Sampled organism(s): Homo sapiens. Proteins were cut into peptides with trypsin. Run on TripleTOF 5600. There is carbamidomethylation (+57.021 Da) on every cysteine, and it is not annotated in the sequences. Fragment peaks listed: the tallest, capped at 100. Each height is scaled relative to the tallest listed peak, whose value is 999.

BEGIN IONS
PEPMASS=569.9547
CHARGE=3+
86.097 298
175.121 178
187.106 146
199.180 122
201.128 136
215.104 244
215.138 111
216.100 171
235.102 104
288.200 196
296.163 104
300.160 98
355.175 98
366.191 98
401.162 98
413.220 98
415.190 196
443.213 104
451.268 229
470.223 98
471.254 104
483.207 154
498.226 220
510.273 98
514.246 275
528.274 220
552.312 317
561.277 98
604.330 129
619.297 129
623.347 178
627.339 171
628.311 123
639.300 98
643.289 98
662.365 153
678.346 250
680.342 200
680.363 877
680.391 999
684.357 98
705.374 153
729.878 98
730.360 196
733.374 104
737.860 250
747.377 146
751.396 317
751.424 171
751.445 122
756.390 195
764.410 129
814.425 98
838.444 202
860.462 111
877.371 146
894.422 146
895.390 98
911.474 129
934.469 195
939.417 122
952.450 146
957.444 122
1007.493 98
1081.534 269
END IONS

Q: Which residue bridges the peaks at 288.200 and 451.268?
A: The match is tyrosine (Y): gap 163.068, residue mass 163.063.

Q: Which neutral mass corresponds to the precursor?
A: First m/z − 1.00728, then × 3: 1706.842 Da.

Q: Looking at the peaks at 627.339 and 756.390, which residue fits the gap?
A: The gap comes to 129.051. The residue that fits is glutamate (E), residue mass 129.043.

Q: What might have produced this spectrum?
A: VDVEALENSAGATYIR 0.99

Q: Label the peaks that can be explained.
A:
- imm. L/I, 86.10
- y1, 175.12
- a2, 187.11
- b2, 215.10
- y2, 288.20
- b3-18, 296.16
- b4, 443.21
- y3, 451.27
- b5, 514.25
- y4, 552.31
- y5, 623.35
- b6, 627.34
- y6-18, 662.37
- y6, 680.36
- y14^2, 747.38
- y7, 751.40
- b7, 756.39
- y8, 838.44
- y9-18, 934.47
- b9, 957.44
- y10, 1081.53

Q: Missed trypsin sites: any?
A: Missed cleavages: none.

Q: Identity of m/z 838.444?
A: m/z 838.444, ion y8, the last 8 residues (SAGATYIR), charge 1+.

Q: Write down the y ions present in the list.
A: y1, y2, y3, y4, y5, y6, y7, y8, y10 and y14.

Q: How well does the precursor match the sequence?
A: The calculated m/z comes out at 569.9565, for an error of -3.1 ppm.